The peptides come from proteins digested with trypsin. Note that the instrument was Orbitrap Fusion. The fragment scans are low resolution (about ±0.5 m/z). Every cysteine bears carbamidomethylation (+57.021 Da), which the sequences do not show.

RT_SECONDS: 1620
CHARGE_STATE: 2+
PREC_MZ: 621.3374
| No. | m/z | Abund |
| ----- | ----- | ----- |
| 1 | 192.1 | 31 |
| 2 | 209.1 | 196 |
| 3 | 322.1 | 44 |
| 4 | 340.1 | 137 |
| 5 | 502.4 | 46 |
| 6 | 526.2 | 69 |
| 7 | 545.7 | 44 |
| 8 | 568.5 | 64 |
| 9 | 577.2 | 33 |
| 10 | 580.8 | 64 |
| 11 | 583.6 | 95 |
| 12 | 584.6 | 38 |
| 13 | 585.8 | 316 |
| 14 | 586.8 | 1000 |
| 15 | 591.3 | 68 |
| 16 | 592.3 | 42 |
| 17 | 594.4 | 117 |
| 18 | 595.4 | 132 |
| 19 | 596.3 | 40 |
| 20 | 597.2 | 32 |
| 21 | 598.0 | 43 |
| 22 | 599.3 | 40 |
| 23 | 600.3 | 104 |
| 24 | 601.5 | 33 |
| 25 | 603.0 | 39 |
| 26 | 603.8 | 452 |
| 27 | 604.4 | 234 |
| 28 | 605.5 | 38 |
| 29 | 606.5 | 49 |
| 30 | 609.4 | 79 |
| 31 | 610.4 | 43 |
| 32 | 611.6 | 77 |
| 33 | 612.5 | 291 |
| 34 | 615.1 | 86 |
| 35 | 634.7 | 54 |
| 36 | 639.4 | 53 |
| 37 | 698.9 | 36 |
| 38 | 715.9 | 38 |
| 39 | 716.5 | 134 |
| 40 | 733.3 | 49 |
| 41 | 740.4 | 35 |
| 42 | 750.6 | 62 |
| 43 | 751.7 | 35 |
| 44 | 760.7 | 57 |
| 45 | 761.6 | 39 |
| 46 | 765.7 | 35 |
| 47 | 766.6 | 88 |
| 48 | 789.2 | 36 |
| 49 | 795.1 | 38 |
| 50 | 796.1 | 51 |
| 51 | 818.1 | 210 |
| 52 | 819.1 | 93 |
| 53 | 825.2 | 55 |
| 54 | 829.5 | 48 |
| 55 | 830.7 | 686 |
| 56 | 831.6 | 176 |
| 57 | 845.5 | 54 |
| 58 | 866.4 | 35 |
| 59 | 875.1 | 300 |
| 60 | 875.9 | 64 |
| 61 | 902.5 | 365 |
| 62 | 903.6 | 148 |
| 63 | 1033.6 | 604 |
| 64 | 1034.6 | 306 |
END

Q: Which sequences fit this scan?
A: AHMGELTTLLR
Match confidence: confident

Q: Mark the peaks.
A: 209.1 b2, 322.1 b3-H2O, 340.1 b3, 502.4 y4, 526.2 b5, 585.8 y10^2, 612.5 precursor-H2O^2, 639.4 b6, 716.5 y6, 740.4 b7, 845.5 y7, 902.5 y8, 903.6 y8+i, 1033.6 y9, 1034.6 y9+i

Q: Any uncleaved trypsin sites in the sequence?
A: None.

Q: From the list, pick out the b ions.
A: b2, b3, b5, b6 and b7.

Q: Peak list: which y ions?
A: y4, y6, y7, y8, y9 and y10.